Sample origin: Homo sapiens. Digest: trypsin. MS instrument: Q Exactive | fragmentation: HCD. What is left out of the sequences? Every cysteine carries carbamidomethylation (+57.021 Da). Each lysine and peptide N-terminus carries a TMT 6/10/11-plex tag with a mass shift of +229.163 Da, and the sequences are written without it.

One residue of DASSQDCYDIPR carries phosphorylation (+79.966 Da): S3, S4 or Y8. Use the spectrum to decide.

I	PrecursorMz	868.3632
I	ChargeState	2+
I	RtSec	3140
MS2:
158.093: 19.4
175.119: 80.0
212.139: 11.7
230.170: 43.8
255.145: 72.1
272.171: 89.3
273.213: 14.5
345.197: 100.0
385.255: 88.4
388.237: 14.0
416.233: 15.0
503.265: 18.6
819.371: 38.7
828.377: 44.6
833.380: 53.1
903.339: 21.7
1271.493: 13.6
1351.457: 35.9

Supporting ion data: b6 at 833.380 and y6 at 903.339. Fit: Y8, not S4. b3 at 503.265, b6 at 833.380 and y6 at 903.339 will fit Y8 but will not fit S3. Result: site Y8, DASSQDCY(+79.97)DIPR.

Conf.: 0.99
What each peak is: 175.12 (y1), 272.17 (y2), 385.26 (y3), 903.34 (y6), 345.20 (b1), 416.23 (b2), 503.27 (b3), 833.38 (b6), 1351.46 (b9), 158.09 (y1-NH3), 255.15 (y2-NH3), 388.24 (a2), 819.37 (precursor-H3PO4²⁺), 230.17 (tag ion)